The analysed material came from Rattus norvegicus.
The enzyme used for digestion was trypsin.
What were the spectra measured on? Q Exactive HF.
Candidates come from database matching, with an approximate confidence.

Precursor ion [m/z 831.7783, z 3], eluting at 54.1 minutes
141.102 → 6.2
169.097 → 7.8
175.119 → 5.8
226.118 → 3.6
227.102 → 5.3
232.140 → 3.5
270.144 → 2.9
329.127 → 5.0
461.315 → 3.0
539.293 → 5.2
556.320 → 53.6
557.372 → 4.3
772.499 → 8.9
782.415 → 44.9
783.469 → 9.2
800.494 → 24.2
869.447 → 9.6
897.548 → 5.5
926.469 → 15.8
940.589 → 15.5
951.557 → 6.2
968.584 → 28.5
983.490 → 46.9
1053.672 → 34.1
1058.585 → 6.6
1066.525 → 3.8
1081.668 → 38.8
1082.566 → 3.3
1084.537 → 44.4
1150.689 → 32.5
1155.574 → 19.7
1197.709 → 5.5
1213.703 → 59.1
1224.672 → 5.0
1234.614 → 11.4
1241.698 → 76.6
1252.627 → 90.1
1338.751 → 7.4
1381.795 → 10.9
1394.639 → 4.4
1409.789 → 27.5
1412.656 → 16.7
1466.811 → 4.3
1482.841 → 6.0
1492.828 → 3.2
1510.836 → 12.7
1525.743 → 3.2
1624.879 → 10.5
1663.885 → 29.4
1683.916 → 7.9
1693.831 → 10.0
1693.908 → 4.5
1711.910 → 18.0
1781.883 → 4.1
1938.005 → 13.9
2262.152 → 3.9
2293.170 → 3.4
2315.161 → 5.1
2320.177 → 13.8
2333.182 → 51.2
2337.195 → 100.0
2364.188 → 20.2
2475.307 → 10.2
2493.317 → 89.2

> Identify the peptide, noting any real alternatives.
[+304.2071]-RLPEPALC[+57.0215]PATGGSPEPGAVGR (prob. 99%)

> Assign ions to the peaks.
141.102: int PA-CO; 169.097: int PA; 175.119: y1; 226.118: int PGA; 227.102: int PE; 232.140: y2; 270.144: int PAT; 329.127: int C[+57.0215]PA; 461.315: b1; 539.293: y6-NH3; 556.320: y6; 557.372: b2-NH3; 772.499: a4; 782.415: y8; 783.469: b4-NH3; 800.494: b4; 869.447: y9; 897.548: b5; 926.469: y10; 940.589: a6; 951.557: b6-NH3; 968.584: b6; 983.490: y11; 1053.672: a7; 1066.525: y12-H2O; 1081.668: b7; 1084.537: y12; 1155.574: y13; 1213.703: a8; 1224.672: b8-NH3; 1234.614: y14-H2O; 1241.698: b8; 1252.627: y14; 1338.751: b9; 1381.795: a10; 1394.639: y15-H2O; 1409.789: b10; 1412.656: y15; 1482.841: a11; 1492.828: b11-H2O; 1510.836: b11; 1525.743: y16; 1624.879: b13; 1683.916: a14; 1693.831: y18; 1693.908: b14-H2O; 1711.910: b14; 1938.005: b16; 2493.317: prec

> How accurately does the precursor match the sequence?
The deviation from the calculated m/z of 831.7783 is 0.0 ppm.